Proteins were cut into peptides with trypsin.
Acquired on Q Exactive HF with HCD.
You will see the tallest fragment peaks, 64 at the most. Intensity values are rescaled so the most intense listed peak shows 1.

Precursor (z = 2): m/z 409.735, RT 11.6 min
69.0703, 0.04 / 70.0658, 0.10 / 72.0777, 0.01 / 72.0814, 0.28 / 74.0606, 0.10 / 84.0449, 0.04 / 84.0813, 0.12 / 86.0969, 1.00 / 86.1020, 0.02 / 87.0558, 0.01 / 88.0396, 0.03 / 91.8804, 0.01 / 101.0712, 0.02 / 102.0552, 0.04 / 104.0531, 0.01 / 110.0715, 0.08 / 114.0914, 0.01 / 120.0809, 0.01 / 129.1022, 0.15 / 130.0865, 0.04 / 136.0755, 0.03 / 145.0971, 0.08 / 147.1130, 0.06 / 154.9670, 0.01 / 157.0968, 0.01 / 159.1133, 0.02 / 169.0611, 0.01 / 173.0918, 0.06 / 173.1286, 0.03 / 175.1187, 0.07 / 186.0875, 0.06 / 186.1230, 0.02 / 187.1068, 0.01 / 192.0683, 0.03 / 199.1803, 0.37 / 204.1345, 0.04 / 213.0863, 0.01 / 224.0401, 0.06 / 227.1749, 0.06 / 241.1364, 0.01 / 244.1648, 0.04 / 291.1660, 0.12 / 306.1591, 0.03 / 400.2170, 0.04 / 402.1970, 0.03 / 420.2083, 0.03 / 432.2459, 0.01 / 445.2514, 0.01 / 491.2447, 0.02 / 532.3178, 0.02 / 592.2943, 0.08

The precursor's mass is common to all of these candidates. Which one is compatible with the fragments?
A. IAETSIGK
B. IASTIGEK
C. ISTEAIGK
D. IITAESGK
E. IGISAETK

D.

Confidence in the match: 0.99
Fragment annotation: 74.0606 imm T | 84.0449 imm E-H2O | 84.0813 imm K-NH3 | 86.0969 imm L/I | 102.0552 imm E | 129.1022 y1-H2O | 130.0865 y1-NH3 | 145.0971 TA-CO internal | 147.1130 y1 | 173.0918 TA internal | 186.1230 y2-H2O | 187.1068 y2-NH3 | 199.1803 a2 | 204.1345 y2 | 227.1749 b2 | 291.1660 y3 | 402.1970 y4-H2O | 420.2083 y4 | 491.2447 y5 | 592.2943 y6